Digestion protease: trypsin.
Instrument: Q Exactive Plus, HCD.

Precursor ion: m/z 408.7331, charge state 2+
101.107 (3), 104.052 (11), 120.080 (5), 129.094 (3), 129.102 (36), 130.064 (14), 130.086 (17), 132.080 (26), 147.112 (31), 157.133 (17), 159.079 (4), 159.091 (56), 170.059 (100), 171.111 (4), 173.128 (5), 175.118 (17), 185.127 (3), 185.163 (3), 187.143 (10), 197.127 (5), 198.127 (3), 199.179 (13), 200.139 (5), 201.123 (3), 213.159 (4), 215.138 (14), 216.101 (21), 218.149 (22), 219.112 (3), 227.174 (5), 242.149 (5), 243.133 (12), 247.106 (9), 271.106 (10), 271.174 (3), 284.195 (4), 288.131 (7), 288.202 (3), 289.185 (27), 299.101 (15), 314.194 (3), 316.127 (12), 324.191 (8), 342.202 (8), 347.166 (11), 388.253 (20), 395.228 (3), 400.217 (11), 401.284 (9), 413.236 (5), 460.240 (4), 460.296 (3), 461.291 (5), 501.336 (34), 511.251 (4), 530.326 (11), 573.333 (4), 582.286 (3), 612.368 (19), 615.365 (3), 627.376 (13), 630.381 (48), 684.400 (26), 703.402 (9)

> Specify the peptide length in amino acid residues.
Peptide length = 7 residues.

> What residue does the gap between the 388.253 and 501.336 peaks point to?
Difference 113.083, in line with leucine or isoleucine (L/I) (residue mass 113.084).

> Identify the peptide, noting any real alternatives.
WEIVAAK
Match confidence: near certain
Runners-up: -

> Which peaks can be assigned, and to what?
159.09: Imm-W; 630.38: y6; 129.10: y1-H2O; 501.34: y5; 147.11: y1; 289.19: y3; 218.15: y2; 388.25: y4; 612.37: y6-H2O; 130.09: y1-NH3; 316.13: b2; 400.22: precursor-NH3^2; 342.20: internal-EIV; 324.19: internal-EIV-H2O; 288.13: a2; 413.24: internal-EIVA; 200.14: y2-H2O; 242.15: internal-VAA; 284.20: internal-IVA; 201.12: y2-NH3; 271.17: y3-H2O; 101.11: Imm-K

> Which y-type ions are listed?
y1, y2, y3, y4, y5 and y6.